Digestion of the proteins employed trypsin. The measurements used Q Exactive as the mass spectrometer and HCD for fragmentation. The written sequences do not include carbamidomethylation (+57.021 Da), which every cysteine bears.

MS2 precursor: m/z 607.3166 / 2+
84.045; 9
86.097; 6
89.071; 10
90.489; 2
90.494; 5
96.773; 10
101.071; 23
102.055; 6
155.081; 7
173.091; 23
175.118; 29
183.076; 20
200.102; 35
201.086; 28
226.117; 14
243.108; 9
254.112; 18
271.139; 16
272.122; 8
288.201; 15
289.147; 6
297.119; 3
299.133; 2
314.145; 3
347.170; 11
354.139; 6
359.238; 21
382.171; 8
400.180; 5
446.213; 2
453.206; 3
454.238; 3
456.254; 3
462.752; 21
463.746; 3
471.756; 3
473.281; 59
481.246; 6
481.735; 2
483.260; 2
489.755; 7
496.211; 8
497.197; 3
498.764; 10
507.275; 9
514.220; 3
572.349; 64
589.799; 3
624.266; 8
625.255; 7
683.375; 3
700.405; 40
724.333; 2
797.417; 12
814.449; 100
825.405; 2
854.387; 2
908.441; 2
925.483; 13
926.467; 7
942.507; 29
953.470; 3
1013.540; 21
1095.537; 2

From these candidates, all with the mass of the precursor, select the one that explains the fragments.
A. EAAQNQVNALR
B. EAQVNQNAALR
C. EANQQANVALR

A, which is EAAQNQVNALR. Matched b and y ion counts: 15 for A, 6 for B and 7 for C.

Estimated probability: 99%
Matched peaks: immonium E-H2O = 84.045, immonium L/I = 86.097, immonium Q = 101.071, a1 = 102.055, a2 = 173.091, y1 = 175.118, b2-H2O = 183.076, internal AQ = 200.102, b2 = 201.086, internal QN = 243.108, b3-H2O = 254.112, internal AAQ = 271.139, b3 = 272.122, y2 = 288.201, internal AQN = 314.145, y3 = 359.238, b4-H2O = 382.171, b4 = 400.180, y4-NH3 = 456.254, y8++ = 471.756, y4 = 473.281, b5-H2O = 496.211, b5-NH3 = 497.197, y9-NH3++ = 498.764, y9++ = 507.275, b5 = 514.220, y5 = 572.349, b6-H2O = 624.266, b6-NH3 = 625.255, y6-NH3 = 683.375, y6 = 700.405, y7-NH3 = 797.417, y7 = 814.449, y8-NH3 = 925.483, y8 = 942.507, y9 = 1013.540